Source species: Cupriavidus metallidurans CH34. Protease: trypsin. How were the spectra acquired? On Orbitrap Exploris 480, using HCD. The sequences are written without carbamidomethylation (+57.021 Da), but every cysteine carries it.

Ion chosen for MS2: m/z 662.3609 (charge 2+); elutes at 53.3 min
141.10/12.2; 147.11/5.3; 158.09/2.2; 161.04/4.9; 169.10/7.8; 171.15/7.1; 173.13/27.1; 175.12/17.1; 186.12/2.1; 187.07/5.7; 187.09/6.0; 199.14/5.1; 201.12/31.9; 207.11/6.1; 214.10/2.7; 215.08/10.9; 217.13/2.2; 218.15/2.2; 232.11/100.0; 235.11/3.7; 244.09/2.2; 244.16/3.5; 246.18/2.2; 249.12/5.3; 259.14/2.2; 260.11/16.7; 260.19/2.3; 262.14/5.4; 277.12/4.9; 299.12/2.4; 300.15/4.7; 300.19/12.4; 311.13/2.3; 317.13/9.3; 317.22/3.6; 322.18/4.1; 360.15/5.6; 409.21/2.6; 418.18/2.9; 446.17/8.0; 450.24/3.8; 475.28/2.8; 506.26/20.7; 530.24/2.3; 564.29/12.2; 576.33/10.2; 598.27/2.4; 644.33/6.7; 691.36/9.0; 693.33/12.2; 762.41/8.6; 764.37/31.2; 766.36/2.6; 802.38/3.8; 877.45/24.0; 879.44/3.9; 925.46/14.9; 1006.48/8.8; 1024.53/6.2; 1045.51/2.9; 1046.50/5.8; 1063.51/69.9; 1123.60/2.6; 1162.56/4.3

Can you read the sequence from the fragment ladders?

The 2+ precursor at m/z 662.3609 corresponds to a neutral mass of 1322.707 Da.

Here is the y series, read from the C-terminus and starting from water plus a proton (19.018):
y1 147.11: +128.09 = K
y2 246.18: +99.07 = V
y3 317.22: +71.04 = A
y5 475.28: +158.06 = a gap that fits A + S, or G + T (order open)
y6 576.33: +101.05 = T
y7 691.36: +115.03 = a mass that would fit D
y8 762.41: +71.05 = A
y9 925.46: +163.05 = Y
y10 1024.53: +99.07 = V
y11 1123.60: +99.07 = V
Remainder from the last y ion to MH+: 200.11 = a gap that fits L/I + S, or T + V (order open)

b ladder as read from the N-terminus, with a proton (1.007) as the base:
b2 201.12: +200.11 = a gap that fits L/I + S, or T + V (order open)
b3 300.19: +99.07 = V

That gives (200.11 Da)VVYA(115.03 Da)T(158.06 Da)AVK; these steps do not settle the rest.

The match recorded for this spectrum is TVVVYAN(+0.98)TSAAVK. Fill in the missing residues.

The gap of 200.11 is TV, calculated 200.116.
The gap of 115.03 is N(+0.98), calculated 115.027.
The gap of 158.06 is SA, calculated 158.069.
Its calculated mass is 1322.708 Da, and the precursor gives 1322.707.

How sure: 99%
Interpreted peaks:
y1 147.11
y2 246.18
y3 317.22
y5 475.28
y6 576.33
y7 691.36
y8 762.41
y9 925.46
y10 1024.53
y11 1123.60
b2 201.12
b3 300.19
a2 173.13